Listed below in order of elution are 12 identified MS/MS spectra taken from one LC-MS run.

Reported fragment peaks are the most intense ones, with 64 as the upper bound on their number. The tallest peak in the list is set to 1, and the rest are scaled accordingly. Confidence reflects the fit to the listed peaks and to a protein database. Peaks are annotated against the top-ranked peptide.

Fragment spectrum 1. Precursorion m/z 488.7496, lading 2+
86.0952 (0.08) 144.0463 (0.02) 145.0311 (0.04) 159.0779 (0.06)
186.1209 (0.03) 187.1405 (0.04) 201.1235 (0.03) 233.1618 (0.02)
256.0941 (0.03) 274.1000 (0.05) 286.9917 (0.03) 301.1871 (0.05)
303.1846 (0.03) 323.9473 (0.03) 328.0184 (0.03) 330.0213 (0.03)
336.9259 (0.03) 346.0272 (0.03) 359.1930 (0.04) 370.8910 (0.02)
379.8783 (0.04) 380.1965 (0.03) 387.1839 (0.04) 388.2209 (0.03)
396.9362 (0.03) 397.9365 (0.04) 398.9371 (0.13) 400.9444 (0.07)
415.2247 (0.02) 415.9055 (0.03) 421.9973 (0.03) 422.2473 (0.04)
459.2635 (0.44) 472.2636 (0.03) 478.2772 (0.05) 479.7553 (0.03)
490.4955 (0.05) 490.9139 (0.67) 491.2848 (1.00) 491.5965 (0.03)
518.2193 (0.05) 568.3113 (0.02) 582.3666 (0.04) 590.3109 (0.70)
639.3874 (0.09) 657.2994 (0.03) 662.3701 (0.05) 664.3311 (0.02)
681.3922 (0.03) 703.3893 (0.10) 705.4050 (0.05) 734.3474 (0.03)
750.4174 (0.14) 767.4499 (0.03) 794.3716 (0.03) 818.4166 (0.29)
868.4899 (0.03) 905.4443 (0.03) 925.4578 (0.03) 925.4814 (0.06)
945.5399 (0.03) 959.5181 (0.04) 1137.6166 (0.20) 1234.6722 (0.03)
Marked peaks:
459.2635 → y4
590.3109 → y5
703.3893 → y6
818.4166 → y7
905.4443 → y8
159.0779 → b2
274.1000 → b3
387.1839 → b4
518.2193 → b5
256.0941 → b3-H2O
359.1930 → a4
86.0952 → immonium L/I
Rank 1: ASDLMGVQR, high, 99%

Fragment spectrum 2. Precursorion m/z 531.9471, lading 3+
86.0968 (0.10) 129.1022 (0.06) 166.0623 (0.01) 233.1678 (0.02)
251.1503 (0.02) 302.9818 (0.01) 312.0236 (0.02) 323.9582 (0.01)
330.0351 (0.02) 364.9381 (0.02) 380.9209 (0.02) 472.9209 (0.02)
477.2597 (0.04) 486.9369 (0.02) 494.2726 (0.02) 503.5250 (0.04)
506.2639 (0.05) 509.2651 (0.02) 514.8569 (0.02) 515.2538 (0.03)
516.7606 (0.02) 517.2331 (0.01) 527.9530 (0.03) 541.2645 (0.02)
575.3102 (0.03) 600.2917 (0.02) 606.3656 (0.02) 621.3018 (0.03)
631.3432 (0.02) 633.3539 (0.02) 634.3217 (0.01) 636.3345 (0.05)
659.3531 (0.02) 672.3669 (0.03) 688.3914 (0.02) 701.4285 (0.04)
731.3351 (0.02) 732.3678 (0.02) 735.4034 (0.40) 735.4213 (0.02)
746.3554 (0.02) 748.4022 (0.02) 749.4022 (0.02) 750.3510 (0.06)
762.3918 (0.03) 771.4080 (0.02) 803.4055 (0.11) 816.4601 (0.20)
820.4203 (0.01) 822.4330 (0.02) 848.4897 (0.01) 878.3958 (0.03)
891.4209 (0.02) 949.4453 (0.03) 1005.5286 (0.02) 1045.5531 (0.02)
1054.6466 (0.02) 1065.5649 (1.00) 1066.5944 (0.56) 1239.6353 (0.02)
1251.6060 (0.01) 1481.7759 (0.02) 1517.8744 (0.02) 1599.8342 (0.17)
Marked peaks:
606.3656 → y5
735.4213 → y6
848.4897 → y7
1251.6060 → y10
746.3554 → b6
732.3678 → y12-NH3^2+
86.0968 → immonium L/I
Rank 1: ITKNC(+57.02)EIEGKFVR, fairly high, 90%

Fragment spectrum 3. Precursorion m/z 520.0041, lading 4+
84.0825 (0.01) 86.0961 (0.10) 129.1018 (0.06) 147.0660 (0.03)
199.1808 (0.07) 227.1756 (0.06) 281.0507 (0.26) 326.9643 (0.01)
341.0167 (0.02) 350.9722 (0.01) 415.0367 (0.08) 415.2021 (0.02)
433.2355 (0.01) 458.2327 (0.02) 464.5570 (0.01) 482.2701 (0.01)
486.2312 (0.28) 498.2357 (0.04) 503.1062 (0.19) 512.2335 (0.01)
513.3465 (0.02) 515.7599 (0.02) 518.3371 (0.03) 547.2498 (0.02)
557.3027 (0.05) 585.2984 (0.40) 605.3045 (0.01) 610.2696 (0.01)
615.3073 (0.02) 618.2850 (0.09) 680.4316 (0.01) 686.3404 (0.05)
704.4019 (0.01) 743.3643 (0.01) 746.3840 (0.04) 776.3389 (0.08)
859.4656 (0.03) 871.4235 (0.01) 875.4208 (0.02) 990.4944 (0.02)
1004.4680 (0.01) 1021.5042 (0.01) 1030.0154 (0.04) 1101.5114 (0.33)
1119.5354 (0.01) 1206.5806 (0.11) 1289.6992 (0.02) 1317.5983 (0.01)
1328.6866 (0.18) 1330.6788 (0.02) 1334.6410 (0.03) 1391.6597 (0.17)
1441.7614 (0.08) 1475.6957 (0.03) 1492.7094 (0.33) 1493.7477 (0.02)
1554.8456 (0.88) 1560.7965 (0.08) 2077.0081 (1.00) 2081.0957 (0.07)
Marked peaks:
547.2498 → y4
618.2850 → y5
746.3840 → y6
859.4656 → y7
990.4944 → y8
1119.5354 → y9
1206.5806 → y10
1334.6410 → y11
1391.6597 → y12
464.5570 → y12^3+
1492.7094 → y13
498.2357 → y13^3+
486.2312 → b4
585.2984 → b5
686.3404 → b6
743.3643 → b7
871.4235 → b8
1317.5983 → y11-NH3
1475.6957 → y13-NH3
458.2327 → a4
557.3027 → a5
2077.0081 → precursor
86.0961 → immonium L/I
Rank 1: REEAVTGQSEMLKAEENR, high, 99%

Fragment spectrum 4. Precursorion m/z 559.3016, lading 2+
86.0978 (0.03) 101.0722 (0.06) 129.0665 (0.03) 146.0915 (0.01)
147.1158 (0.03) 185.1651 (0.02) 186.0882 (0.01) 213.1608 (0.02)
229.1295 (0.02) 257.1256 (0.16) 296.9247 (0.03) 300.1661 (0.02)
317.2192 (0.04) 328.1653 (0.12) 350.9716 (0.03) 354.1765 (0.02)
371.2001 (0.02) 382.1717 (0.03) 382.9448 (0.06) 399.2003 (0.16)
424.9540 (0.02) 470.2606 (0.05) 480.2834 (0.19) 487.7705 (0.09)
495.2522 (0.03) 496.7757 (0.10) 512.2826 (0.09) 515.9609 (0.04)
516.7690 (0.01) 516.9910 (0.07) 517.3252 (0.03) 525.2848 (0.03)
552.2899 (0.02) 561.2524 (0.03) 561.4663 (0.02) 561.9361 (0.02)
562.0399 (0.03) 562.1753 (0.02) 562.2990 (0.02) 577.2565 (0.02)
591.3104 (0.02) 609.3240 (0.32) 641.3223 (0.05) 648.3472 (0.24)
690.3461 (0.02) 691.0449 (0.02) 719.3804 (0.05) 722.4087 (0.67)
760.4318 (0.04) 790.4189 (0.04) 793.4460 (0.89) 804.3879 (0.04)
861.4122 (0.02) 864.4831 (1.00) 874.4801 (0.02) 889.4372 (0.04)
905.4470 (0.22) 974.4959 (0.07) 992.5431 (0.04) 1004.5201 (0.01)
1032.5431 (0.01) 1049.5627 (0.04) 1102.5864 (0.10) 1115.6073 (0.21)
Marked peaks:
648.3472 → y6
719.3804 → y7
790.4189 → y8
905.4470 → y9
1004.5201 → y10
213.1608 → b2
470.2606 → b5
185.1651 → a2
86.0978 → immonium L/I
Rank 1: IVDAAPSAAFR, fairly high, 90%

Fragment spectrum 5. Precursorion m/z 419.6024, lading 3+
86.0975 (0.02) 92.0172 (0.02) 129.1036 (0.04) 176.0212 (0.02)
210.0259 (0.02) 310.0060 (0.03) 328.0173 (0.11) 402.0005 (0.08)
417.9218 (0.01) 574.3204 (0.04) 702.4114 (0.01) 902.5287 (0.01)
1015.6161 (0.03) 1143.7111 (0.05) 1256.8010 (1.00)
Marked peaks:
574.3204 → y6
702.4114 → y7
902.5287 → y9
1015.6161 → y10
1143.7111 → y11
129.1036 → y1-H2O
1256.8010 → precursor
86.0975 → immonium L/I
Rank 1: IKLSIKDVAAAK, fairly high, 90%

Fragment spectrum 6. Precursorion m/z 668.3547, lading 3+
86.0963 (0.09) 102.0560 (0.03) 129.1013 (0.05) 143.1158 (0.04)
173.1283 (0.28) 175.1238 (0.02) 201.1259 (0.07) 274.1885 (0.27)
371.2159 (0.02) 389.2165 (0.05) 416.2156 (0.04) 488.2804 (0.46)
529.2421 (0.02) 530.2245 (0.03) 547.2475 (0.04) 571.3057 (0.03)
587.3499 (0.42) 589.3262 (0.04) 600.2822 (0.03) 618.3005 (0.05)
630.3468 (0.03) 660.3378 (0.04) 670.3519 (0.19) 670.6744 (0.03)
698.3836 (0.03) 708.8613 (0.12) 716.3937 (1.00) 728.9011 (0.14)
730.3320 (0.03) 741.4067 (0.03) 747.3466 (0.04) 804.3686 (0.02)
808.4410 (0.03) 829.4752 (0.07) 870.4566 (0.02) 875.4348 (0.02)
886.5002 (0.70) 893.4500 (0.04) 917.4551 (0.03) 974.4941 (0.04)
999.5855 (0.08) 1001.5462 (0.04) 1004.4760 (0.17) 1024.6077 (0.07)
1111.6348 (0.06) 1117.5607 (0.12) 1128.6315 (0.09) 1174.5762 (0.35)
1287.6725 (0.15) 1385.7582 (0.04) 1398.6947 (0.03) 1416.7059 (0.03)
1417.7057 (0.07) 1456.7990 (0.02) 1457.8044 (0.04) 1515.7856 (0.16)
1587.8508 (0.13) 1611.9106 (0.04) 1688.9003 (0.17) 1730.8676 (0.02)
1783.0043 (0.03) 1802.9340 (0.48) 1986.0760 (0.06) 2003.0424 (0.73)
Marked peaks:
274.1885 → y2
389.2165 → y3
488.2804 → y4
587.3499 → y5
716.3937 → y6
829.4752 → y7
886.5002 → y8
999.5855 → y9
1128.6315 → y10
1385.7582 → y12
1456.7990 → y13
728.9011 → y13^2+
1587.8508 → y14
1688.9003 → y15
1802.9340 → y16
201.1259 → b2
416.2156 → b4
547.2475 → b5
618.3005 → b6
747.3466 → b7
875.4348 → b8
1004.4760 → b9
1117.5607 → b10
1174.5762 → b11
1287.6725 → b12
1416.7059 → b13
708.8613 → b13^2+
1515.7856 → b14
698.3836 → y6-H2O
893.4500 → y16-NH3^2+
529.2421 → b5-H2O
530.2245 → b5-NH3
600.2822 → b6-H2O
1398.6947 → b13-H2O
173.1283 → a2
86.0963 → immonium L/I
102.0560 → immonium E
Rank 1: SLNTMAEKELGIEVVDVR, high, 99%

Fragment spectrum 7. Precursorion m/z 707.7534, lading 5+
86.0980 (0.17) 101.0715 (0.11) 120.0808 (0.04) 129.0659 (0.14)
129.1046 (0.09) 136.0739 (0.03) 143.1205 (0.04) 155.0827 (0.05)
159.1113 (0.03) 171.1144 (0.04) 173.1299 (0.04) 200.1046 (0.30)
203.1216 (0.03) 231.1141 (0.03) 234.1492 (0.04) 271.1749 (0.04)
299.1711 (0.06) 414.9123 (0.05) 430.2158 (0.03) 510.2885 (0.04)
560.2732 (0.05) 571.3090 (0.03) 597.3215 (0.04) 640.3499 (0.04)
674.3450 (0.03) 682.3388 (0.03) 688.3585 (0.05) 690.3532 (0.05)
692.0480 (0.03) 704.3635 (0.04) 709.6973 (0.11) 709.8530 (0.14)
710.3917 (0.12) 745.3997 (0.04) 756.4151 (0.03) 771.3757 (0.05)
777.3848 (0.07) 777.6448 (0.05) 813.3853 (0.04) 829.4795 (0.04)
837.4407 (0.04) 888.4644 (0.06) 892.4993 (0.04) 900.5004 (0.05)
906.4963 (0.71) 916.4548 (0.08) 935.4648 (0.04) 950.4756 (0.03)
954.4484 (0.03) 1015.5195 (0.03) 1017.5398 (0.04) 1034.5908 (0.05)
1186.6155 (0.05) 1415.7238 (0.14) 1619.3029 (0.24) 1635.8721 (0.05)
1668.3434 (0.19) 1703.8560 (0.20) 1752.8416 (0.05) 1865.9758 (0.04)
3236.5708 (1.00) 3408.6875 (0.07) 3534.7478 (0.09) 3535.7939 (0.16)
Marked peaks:
234.1492 → y2
510.2885 → y4
710.3917 → y6
906.4963 → y8
1034.5908 → y9
1635.8721 → y15
3236.5708 → y29
1668.3434 → y30^2+
1703.8560 → y31^2+
129.0659 → b2
200.1046 → b3
299.1711 → b4
430.2158 → b5
1752.8416 → b17
129.1046 → y1-H2O
101.0715 → a2
704.3635 → precursor-NH3^5+
3534.7478 → precursor
143.1205 → int AV-CO
171.1144 → int AV
560.2732 → int PVAEY
86.0980 → immonium L/I
120.0808 → immonium F
136.0739 → immonium Y
Rank 1: GAAVMVC(+57.02)SHLGRPTEGEFSAENSLKPVAEYLSK, fairly high, 90%

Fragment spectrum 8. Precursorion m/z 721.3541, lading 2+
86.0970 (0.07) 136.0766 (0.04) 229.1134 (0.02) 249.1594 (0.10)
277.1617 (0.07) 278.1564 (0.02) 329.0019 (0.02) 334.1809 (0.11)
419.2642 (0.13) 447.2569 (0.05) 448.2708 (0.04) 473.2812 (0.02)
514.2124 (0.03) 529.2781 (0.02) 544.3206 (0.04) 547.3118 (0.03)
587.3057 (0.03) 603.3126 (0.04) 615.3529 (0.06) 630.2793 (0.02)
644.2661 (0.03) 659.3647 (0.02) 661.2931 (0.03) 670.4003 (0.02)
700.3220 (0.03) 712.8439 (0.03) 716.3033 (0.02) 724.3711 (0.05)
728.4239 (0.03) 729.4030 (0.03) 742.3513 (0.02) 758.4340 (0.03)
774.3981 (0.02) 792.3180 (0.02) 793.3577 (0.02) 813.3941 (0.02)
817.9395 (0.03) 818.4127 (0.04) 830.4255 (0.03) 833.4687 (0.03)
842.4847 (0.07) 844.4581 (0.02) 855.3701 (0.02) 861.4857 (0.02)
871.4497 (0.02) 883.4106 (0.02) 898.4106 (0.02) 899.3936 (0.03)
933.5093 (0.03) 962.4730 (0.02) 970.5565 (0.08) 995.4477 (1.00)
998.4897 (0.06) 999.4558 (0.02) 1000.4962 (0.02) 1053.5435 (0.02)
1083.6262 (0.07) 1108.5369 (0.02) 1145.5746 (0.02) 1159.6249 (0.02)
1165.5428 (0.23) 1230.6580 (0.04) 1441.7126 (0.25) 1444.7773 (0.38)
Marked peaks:
898.4106 → y8
995.4477 → y9
1108.5369 → y10
1165.5428 → y11
334.1809 → b3
447.2569 → b4
544.3206 → b5
793.3577 → y7-H2O
249.1594 → a2
419.2642 → a4
712.8439 → precursor-NH3^2+
1441.7126 → precursor
514.2124 → int PSEEA
86.0970 → immonium L/I
136.0766 → immonium Y
Rank 1: YLGLPSEEAFMGK, fairly high, 90%

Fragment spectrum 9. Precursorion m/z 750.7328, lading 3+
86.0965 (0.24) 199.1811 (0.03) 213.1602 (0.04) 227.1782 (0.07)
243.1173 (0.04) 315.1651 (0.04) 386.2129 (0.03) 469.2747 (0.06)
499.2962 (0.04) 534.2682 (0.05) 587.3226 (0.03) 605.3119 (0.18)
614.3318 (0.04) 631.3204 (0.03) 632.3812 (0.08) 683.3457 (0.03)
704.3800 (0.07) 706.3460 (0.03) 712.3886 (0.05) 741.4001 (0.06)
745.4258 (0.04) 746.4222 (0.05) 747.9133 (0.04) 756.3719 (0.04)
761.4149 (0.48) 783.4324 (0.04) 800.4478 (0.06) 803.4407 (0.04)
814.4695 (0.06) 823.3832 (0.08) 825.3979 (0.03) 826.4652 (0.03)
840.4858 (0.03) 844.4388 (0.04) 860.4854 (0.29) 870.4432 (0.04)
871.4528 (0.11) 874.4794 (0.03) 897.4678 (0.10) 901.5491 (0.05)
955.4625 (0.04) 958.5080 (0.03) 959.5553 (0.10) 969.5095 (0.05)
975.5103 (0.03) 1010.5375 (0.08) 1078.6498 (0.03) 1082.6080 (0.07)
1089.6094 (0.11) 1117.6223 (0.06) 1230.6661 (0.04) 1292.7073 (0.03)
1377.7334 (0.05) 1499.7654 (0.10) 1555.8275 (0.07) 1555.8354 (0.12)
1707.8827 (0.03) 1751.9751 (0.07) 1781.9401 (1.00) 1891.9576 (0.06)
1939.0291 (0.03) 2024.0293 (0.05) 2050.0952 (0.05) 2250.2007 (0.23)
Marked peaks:
741.4001 → y6
870.4432 → y7
969.5095 → y8
1082.6080 → y9
1555.8275 → y14
1781.9401 → y16
2024.0293 → y18
227.1782 → b2
469.2747 → b4
1891.9576 → y17-H2O
199.1811 → a2
2250.2007 → precursor
587.3226 → int PGTAFL
86.0965 → immonium L/I
Rank 1: LLNQPEPGTAFLVESFGFKR, fairly high, 90%

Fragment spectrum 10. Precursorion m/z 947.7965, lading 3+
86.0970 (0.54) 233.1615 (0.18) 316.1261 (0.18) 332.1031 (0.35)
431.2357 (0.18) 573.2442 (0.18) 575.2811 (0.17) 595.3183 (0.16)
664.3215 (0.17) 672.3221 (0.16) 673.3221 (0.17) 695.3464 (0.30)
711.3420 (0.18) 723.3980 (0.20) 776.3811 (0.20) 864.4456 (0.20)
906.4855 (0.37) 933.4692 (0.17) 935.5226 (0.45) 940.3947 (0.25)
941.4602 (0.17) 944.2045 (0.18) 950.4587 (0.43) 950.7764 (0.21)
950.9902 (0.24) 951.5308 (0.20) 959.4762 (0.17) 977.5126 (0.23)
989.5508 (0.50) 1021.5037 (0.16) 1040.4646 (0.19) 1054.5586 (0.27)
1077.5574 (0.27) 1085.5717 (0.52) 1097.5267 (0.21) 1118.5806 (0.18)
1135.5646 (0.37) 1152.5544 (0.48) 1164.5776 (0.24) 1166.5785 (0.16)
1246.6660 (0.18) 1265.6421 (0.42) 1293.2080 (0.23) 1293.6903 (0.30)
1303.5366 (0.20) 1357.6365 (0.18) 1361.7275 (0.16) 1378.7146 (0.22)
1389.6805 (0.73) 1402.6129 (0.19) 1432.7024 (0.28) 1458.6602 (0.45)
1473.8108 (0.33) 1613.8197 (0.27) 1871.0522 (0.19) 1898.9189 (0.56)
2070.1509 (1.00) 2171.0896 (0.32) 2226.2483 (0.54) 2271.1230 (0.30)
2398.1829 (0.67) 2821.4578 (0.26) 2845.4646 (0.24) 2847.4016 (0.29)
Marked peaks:
595.3183 → y5
940.3947 → y8
1152.5544 → y10
1265.6421 → y11
1378.7146 → y12
332.1031 → b3
573.2442 → b5
672.3221 → b6
86.0970 → immonium L/I
Rank 1: SDEIQVEGEELPHLLLVDDDATFTR, fairly high, 90%

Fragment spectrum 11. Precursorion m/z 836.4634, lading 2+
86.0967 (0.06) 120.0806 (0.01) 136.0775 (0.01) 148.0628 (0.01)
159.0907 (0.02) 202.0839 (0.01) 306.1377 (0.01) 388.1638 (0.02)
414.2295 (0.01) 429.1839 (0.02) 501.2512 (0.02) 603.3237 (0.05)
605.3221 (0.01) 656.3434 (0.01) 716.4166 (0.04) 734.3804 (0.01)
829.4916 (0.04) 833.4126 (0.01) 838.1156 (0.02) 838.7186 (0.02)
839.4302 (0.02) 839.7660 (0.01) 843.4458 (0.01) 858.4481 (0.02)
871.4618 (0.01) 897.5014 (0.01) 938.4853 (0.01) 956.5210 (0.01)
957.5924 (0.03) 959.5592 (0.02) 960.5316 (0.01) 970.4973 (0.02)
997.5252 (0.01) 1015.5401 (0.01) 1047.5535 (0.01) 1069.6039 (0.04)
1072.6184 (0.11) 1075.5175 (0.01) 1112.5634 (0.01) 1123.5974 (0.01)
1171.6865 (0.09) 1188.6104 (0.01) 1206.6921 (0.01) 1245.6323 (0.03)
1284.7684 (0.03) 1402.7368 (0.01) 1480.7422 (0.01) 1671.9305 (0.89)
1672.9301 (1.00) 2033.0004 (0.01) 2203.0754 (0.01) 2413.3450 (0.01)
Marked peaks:
603.3237 → y5
716.4166 → y6
829.4916 → y7
957.5924 → y8
1072.6184 → y9
1171.6865 → y10
1284.7684 → y11
202.0839 → b2
388.1638 → b3
501.2512 → b4
843.4458 → b7
956.5210 → b8
1069.6039 → b9
1671.9305 → precursor
86.0967 → immonium L/I
159.0907 → immonium W
1672.9301 → precursor isotope
Rank 1: SNWLVDKLIPSIMR, high, 99%

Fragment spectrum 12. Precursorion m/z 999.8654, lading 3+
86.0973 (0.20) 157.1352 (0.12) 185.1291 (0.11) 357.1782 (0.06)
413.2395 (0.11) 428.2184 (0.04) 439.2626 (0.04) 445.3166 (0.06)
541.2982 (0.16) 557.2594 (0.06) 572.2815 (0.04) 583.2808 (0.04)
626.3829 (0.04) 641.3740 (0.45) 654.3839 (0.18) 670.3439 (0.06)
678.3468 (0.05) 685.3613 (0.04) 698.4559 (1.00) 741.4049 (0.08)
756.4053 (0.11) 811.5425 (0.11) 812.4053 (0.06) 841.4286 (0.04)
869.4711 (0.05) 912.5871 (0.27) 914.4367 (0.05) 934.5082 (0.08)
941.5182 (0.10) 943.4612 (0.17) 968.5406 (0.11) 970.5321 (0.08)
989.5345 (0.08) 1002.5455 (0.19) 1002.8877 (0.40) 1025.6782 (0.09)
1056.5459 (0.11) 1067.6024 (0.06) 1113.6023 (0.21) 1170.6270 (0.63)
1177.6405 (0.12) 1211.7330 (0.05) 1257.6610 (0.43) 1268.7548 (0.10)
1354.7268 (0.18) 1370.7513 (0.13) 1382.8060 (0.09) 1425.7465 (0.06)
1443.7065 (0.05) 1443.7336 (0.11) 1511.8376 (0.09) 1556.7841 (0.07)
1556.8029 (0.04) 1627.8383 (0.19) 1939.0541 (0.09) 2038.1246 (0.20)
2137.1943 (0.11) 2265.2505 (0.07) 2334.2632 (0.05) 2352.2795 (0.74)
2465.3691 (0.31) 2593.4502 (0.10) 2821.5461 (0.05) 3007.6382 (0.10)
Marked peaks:
641.3740 → y7
756.4053 → y8
1113.6023 → y11
1170.6270 → y12
1257.6610 → y13
1370.7513 → y14
557.2594 → b5
670.3439 → b6
812.4053 → b8
943.4612 → b9
1056.5459 → b10
1443.7065 → b15
1556.8029 → b16
1627.8383 → b17
934.5082 → y20-NH3^2+
2038.1246 → y22-NH3
86.0973 → immonium L/I
Rank 1: KTDPDIAAMIGTSAALAISGIPFDGPIGAAR, fairly high, 90%

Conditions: Taxonomy: Pseudomonas fluorescens. Experimental condition: material: cells; medium: BHI broth; time: 24 h growth; extract: whole-cell lysate, tryptic digest. Protein cleavage by trypsin. The mass spectrometer used for acquisition was TripleTOF 6600.